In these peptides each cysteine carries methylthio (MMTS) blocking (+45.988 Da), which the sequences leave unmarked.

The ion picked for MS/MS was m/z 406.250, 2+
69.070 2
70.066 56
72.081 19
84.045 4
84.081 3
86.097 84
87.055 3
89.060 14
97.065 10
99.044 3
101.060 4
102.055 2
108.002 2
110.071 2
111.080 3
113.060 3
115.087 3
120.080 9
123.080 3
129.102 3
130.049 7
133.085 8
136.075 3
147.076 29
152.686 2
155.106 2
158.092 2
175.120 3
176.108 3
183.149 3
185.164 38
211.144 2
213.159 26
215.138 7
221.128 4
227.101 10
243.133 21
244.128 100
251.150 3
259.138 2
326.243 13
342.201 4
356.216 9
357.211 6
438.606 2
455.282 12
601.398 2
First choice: LVLEIPQ
Assignment confidence: almost certain
Other possibilities: none
Molecular formula: C38H66N8O11; Monoisotopic mass: 810.4851 Da; Share of listed intensity explained: 81%; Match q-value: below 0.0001; Precursor neutral mass: 810.485 Da; Stretches of unproven order: L1-V2
Identified fragments: y2 244.128; immonium L/I 86.097; immonium P 70.066; a2 185.164; y1 147.076; b2 213.159; int(LE) 243.133; immonium V 72.081; b3 326.243; b4 455.282; y2-NH3 227.101; int(LEI) 356.216; int(LE-CO) 215.138; y1-NH3 130.049; y3 357.211; immonium E-H2O 84.045; int(VLE) 342.201; int(IP-CO) 183.149; int(IP) 211.144; immonium E 102.055

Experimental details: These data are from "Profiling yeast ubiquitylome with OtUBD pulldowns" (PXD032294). The sample analysed here came from Saccharomyces cerevisiae. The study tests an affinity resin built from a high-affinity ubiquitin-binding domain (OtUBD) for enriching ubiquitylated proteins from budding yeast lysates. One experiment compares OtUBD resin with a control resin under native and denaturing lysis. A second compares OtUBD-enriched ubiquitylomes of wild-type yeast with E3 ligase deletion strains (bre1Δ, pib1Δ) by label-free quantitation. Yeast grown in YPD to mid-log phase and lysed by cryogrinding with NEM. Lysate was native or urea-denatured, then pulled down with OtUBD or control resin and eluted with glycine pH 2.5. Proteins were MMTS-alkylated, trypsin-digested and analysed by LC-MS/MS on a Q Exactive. Recorded for this sample: material: whole cell lysate, affinity pulldown eluate; medium: YPD; time: mid-exponential phase. Proteolytic enzyme: trypsin. Data were collected on Q Exactive.